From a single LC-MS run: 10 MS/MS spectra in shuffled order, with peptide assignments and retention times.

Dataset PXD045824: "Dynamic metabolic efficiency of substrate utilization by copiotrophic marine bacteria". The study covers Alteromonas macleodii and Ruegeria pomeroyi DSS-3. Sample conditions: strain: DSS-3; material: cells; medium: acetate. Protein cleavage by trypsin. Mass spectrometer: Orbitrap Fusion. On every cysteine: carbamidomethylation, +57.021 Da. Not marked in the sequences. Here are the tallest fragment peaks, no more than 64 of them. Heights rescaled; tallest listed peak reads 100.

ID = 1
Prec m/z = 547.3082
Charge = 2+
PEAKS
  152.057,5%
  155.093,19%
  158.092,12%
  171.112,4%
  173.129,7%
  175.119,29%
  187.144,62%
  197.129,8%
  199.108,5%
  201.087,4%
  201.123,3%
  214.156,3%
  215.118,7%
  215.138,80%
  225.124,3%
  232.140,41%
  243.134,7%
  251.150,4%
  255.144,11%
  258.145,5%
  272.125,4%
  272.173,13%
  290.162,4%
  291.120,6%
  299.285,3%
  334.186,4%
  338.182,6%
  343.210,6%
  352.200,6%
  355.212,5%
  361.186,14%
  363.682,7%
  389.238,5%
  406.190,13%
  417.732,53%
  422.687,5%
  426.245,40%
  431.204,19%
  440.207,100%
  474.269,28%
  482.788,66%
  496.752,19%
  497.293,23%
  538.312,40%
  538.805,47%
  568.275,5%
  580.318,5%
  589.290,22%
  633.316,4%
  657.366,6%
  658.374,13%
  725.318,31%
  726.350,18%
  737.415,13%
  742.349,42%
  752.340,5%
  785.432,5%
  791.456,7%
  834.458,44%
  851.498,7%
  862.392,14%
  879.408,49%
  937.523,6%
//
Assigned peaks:
| m/z | ion |
|---|---|
| 175.119 | y1 |
| 272.173 | y2 |
| 851.498 | y7 |
| 426.245 | y7^2 |
| 482.788 | y8^2 |
| 243.134 | b2 |
| 158.092 | y1-NH3 |
| 255.144 | y2-NH3 |
| 737.415 | y6-NH3 |
| 834.458 | y7-NH3 |
| 417.732 | y7-NH3^2 |
| 474.269 | y8-NH3^2 |
| 225.124 | b2-H2O |
| 580.318 | b5-NH3 |
| 290.162 | b5-H2O^2 |
| 215.138 | a2 |
| 538.312 | prec-H2O^2 |
| 538.805 | prec-NH3^2 |
| 171.112 | int(PT-CO) |
| 199.108 | int(PT) |
| 355.212 | int(PTR) |
Best match: EIPTRPQPR 98%
Eluted at 37.0 min

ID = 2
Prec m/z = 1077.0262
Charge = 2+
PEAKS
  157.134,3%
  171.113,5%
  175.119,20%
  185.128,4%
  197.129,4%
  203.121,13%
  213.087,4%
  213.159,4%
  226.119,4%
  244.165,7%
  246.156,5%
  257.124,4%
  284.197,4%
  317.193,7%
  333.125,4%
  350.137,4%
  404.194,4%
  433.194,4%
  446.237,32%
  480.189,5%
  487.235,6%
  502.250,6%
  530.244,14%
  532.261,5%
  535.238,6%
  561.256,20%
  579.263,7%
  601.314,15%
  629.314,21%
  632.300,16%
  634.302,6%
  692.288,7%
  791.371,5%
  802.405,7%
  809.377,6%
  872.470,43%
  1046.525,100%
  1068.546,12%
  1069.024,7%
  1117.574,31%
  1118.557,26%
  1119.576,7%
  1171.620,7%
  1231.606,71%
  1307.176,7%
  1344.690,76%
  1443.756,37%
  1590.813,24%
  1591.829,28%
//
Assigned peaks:
| m/z | ion |
|---|---|
| 175.119 | y1 |
| 246.156 | y2 |
| 317.193 | y3 |
| 446.237 | y4 |
| 561.256 | y5 |
| 632.300 | y6 |
| 802.405 | y8 |
| 1046.525 | y10 |
| 1231.606 | y12 |
| 1344.690 | y13 |
| 1443.756 | y14 |
| 1590.813 | y15 |
| 692.288 | b7-H2O |
| 203.121 | a2 |
| 157.134 | int(LA-CO) |
| 171.113 | int(GL) |
| 185.128 | int(LA) |
| 213.159 | int(VI) |
| 333.125 | int(GSGM) |
| 1591.829 | y15 isotope |
Best match: MVGSGMFVINAPFGLADEAAR 99%
Eluted at 128.6 min

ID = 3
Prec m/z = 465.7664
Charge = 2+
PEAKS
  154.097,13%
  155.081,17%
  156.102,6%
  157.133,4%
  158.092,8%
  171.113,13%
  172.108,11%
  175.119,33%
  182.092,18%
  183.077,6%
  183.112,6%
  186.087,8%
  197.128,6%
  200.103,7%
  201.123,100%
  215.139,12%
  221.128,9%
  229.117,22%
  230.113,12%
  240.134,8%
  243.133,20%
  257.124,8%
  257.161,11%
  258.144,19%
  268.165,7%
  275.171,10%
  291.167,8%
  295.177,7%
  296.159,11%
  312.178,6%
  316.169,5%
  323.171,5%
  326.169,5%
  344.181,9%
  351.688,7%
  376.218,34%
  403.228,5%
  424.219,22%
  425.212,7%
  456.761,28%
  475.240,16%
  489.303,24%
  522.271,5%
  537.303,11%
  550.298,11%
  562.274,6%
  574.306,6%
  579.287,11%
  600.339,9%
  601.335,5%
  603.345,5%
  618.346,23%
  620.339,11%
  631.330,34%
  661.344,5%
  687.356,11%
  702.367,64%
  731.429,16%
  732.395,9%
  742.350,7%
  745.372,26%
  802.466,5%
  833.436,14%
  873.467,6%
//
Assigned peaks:
| m/z | ion |
|---|---|
| 275.171 | y2 |
| 376.218 | y3 |
| 489.303 | y4 |
| 618.346 | y5 |
| 731.429 | y6 |
| 802.466 | y7 |
| 200.103 | b2 |
| 257.161 | y2-H2O |
| 258.144 | y2-NH3 |
| 600.339 | y5-H2O |
| 182.092 | b2-H2O |
| 183.077 | b2-NH3 |
| 295.177 | b3-H2O |
| 296.159 | b3-NH3 |
| 424.219 | b4-H2O |
| 537.303 | b5-H2O |
| 172.108 | a2 |
| 456.761 | prec-H2O^2 |
| 326.169 | int(EIT-H2O) |
| 344.181 | int(EIT) |
Best match: QALEITQK 99%
Another precursor seems to contribute: DIAGVYHR (2+), giving y1 175.119, b2 229.117, y2 312.178, y3 475.240, y4 574.306, y5 631.330, y6 702.367
Eluted at 46.0 min

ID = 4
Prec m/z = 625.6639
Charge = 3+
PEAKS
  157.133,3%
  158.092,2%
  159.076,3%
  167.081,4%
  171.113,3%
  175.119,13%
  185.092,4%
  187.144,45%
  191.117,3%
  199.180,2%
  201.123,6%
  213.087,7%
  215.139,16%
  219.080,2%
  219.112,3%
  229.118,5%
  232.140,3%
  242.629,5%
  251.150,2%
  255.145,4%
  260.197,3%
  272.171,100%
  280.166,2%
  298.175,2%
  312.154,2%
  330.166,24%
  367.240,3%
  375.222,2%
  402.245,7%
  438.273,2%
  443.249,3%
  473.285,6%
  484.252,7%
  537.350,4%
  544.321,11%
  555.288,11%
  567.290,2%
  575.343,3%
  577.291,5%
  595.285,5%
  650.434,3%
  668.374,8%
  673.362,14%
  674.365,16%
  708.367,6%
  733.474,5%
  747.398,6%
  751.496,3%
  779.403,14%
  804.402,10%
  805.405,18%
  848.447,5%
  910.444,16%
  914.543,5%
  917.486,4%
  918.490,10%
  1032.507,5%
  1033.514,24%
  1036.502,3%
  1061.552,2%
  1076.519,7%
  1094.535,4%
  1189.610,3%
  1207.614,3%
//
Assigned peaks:
| m/z | ion |
|---|---|
| 175.119 | y1 |
| 272.171 | y2 |
| 484.252 | y4 |
| 242.629 | y4^2 |
| 555.288 | y5 |
| 668.374 | y6 |
| 159.076 | b2 |
| 595.285 | b6 |
| 708.367 | b7 |
| 779.403 | b8 |
| 910.444 | b9 |
| 1094.535 | b11 |
| 1207.614 | b12 |
| 158.092 | y1-NH3 |
| 255.145 | y2-NH3 |
| 1076.519 | b11-H2O |
| 1189.610 | b12-H2O |
| 567.290 | a6 |
| 280.166 | int(PSL-H2O) |
| 298.175 | int(PSL) |
Best match: SAADLHLAMPSLIAPDPR 99%
Another precursor seems to contribute: RVPIALTYITGIGNTSAK (3+), giving b5 537.350, y6 577.291, b6 650.434, y8 747.398, y9 848.447, b8 914.543
Eluted at 106.0 min

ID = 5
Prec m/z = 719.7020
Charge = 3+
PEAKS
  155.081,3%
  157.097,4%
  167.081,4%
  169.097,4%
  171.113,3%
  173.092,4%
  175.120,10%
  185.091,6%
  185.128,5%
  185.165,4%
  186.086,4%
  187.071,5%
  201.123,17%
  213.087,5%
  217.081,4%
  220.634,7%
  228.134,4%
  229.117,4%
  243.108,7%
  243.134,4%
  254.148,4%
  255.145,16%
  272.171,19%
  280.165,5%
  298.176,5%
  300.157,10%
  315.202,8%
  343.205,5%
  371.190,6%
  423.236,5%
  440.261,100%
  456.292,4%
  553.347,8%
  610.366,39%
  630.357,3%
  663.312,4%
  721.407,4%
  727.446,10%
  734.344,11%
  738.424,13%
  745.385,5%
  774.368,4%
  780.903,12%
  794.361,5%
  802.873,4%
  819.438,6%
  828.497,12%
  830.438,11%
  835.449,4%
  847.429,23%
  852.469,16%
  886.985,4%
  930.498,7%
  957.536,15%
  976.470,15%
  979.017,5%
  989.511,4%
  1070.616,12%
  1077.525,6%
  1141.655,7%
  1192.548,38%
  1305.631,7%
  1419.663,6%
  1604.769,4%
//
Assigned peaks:
| m/z | ion |
|---|---|
| 175.120 | y1 |
| 272.171 | y2 |
| 343.205 | y3 |
| 440.261 | y4 |
| 220.634 | y4^2 |
| 553.347 | y5 |
| 610.366 | y6 |
| 738.424 | y7 |
| 852.469 | y8 |
| 229.117 | b2 |
| 663.312 | b5 |
| 734.344 | b6 |
| 847.429 | b7 |
| 976.470 | b8 |
| 1077.525 | b9 |
| 1192.548 | b10 |
| 1305.631 | b11 |
| 1419.663 | b12 |
| 774.368 | b13^2 |
| 1604.769 | b14 |
| 802.873 | b14^2 |
| 255.145 | y2-NH3 |
| 423.236 | y4-NH3 |
| 835.449 | y8-NH3 |
| 794.361 | b14-NH3^2 |
| 201.123 | a2 |
| 819.438 | a7 |
| 169.097 | int(PA) |
| 171.113 | int(GI) |
| 185.128 | int(AI) |
| 186.086 | int(QG) |
| 187.071 | int(DA) |
| 217.081 | int(TD) |
| 228.134 | int(LN) |
| 243.108 | int(NQ) |
| 243.134 | int(IE) |
| 300.157 | int(DAI) |
Best match: DIYRDAIETDLNQGIPAPR 99%
Eluted at 99.1 min

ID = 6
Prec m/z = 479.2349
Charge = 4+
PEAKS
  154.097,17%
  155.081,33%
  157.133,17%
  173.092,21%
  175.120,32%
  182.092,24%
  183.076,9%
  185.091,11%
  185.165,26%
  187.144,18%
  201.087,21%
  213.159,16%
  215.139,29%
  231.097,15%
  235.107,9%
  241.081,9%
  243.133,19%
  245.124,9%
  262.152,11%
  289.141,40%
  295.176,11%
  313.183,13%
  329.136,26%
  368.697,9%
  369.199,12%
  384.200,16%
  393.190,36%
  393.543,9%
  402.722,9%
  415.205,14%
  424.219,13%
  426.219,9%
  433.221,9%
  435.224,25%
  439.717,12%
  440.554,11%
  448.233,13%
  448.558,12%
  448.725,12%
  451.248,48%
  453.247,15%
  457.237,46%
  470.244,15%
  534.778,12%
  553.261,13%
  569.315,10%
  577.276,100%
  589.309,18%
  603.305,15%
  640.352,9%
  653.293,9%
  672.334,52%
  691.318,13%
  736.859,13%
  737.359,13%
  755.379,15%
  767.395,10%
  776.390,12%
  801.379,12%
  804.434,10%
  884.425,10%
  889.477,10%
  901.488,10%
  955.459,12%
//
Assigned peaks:
| m/z | ion |
|---|---|
| 175.120 | y1 |
| 262.152 | y2 |
| 393.190 | y3 |
| 577.276 | y5 |
| 289.141 | y5^2 |
| 691.318 | y6 |
| 672.334 | y11^2 |
| 448.558 | y11^3 |
| 736.859 | y12^2 |
| 801.379 | y13^2 |
| 313.183 | b3 |
| 767.395 | b7 |
| 245.124 | y2-NH3 |
| 884.425 | y15-H2O^2 |
| 182.092 | b2-H2O |
| 183.076 | b2-NH3 |
| 295.176 | b3-H2O |
| 424.219 | b4-H2O |
| 553.261 | b5-H2O |
| 453.247 | b8-H2O^2 |
| 534.778 | b9-H2O^2 |
| 603.305 | b10-H2O^2 |
| 185.091 | int(PS) |
| 215.139 | int(LE-CO) |
| 243.133 | int(LE) |
| 737.359 | y12^2 isotope |
Best match: QALEEPVRYHNPSMSR 99%
Eluted at 56.9 min

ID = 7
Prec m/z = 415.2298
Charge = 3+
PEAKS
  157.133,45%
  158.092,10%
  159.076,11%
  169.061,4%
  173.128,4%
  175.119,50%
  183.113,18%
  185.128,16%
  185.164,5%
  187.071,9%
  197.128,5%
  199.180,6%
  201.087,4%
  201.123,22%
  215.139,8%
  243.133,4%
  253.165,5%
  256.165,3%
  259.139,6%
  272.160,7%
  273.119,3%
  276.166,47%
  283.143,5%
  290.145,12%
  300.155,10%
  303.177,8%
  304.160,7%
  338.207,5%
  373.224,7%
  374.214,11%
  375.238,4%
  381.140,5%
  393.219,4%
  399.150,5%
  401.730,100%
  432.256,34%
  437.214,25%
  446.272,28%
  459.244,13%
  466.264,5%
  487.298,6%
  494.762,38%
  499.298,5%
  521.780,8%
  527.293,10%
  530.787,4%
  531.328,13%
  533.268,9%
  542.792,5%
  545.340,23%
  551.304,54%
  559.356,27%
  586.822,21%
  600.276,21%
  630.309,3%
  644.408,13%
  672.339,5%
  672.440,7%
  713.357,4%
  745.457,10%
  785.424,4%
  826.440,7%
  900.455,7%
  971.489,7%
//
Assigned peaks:
| m/z | ion |
|---|---|
| 175.119 | y1 |
| 276.166 | y2 |
| 533.268 | y4 |
| 401.730 | y6^2 |
| 459.244 | y7^2 |
| 494.762 | y8^2 |
| 551.304 | y9^2 |
| 586.822 | y10^2 |
| 256.165 | b3 |
| 158.092 | y1-NH3 |
| 259.139 | y2-NH3 |
| 672.339 | y5-NH3 |
| 785.424 | y6-NH3 |
| 393.219 | y6-NH3^2 |
| 900.455 | y7-NH3 |
| 971.489 | y8-NH3 |
| 542.792 | y9-NH3^2 |
| 157.133 | int(AL-CO) |
| 185.128 | int(AL) |
| 187.071 | int(AD) |
| 300.155 | int(LAD) |
| 527.293 | int(LRQE) |
Best match: AALADLRQETR 99%
Another precursor seems to contribute: SAIIAVTR (2+), giving b2 159.076, b3 272.160, y3 375.238, y4 446.272, y5 559.356, y6 672.440
Eluted at 54.5 min

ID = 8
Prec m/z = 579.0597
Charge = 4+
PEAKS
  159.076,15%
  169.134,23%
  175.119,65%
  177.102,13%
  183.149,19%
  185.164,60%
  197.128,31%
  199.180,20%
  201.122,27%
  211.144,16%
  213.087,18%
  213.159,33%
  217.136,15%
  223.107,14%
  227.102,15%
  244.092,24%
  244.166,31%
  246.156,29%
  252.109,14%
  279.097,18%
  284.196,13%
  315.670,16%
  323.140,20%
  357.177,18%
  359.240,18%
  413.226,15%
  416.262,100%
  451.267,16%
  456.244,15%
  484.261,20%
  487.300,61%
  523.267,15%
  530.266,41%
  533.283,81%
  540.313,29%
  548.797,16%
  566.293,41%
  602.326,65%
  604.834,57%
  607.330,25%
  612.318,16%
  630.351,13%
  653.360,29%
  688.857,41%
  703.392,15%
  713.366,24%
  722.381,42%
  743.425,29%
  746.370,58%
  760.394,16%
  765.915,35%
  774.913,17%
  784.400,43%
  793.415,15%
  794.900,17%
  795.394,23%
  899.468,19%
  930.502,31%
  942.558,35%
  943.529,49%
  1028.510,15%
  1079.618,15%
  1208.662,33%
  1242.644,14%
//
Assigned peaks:
| m/z | ion |
|---|---|
| 175.119 | y1 |
| 246.156 | y2 |
| 359.240 | y3 |
| 416.262 | y4 |
| 487.300 | y5 |
| 602.326 | y6 |
| 942.558 | b8 |
| 1079.618 | b9 |
| 540.313 | b9^2 |
| 1208.662 | b10 |
| 604.834 | b10^2 |
| 653.360 | b11^2 |
| 765.915 | b14-H2O^2 |
| 244.092 | int(DAG) |
| 357.177 | int(DAGI) |
Best match: FMRPLIAIHEPVGSYDAGIAR 99%
Another precursor seems to contribute: ATEDLELGDAGVDIYR (3+), giving y3 451.267, y4 566.293, y6 722.381, y7 793.415
Eluted at 96.0 min

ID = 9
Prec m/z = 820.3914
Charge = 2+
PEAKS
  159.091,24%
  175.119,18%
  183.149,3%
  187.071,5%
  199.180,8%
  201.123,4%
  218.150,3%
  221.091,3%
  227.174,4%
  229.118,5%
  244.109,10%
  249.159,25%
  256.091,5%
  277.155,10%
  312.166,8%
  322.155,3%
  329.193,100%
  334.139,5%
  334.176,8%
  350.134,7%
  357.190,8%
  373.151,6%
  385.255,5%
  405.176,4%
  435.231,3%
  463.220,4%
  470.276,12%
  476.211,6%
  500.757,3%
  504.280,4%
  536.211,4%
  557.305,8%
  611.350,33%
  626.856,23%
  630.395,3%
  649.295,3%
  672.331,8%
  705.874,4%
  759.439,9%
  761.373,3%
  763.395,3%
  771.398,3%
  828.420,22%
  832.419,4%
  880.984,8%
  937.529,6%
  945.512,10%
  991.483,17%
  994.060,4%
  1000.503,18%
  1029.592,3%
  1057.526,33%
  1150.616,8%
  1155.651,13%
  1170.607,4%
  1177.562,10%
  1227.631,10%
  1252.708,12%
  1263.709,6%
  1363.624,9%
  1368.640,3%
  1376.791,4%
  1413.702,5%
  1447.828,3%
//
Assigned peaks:
| m/z | ion |
|---|---|
| 175.119 | y1 |
| 329.193 | y3 |
| 557.305 | y5 |
| 672.331 | y6 |
| 771.398 | y7 |
| 828.420 | y8 |
| 991.483 | y9 |
| 1177.562 | y10 |
| 1363.624 | y12 |
| 277.155 | b2 |
| 334.176 | b3 |
| 463.220 | b4 |
| 649.295 | b5 |
| 312.166 | y3-NH3 |
| 249.159 | a2 |
| 187.071 | int(GE) |
| 201.123 | int(DL-CO) |
| 221.091 | int(YG) |
| 229.118 | int(DL) |
| 350.134 | int(YGE) |
| 373.151 | int(GEW) |
| 536.211 | int(YGEW) |
| 159.091 | immonium W |
Best match: LYGEWYGVDLDPGR 99%
Eluted at 108.8 min

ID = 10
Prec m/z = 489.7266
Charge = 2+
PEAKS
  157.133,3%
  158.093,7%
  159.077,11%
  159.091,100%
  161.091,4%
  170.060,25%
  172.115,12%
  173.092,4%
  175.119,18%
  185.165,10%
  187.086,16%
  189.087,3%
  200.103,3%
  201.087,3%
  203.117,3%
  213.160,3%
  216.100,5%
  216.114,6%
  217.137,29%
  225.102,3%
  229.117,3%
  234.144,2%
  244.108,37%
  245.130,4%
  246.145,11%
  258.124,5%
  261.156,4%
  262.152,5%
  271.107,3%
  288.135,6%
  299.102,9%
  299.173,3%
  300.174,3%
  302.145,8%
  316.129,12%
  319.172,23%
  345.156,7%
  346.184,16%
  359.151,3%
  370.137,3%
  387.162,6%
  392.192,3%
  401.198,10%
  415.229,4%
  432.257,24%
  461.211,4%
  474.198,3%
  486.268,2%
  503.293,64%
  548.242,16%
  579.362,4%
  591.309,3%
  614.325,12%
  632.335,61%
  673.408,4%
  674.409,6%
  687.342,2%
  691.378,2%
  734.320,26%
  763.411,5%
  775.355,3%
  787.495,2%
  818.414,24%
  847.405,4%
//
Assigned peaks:
| m/z | ion |
|---|---|
| 175.119 | y1 |
| 346.184 | y3 |
| 461.211 | y4 |
| 548.242 | y5 |
| 734.320 | y6 |
| 847.405 | y7 |
| 245.130 | b2 |
| 158.093 | y1-NH3 |
| 359.151 | y6-NH3^2 |
| 217.137 | a2 |
| 159.091 | immonium W |
Best match: MLWSDGNR 99%
Another precursor seems to contribute: SAWEAIGSR (2+), giving b2 159.077, y2 262.152, y3 319.172, b3 345.156, y4 432.257, b4 474.198, y5 503.293, y6 632.335, y7 818.414
Eluted at 65.3 min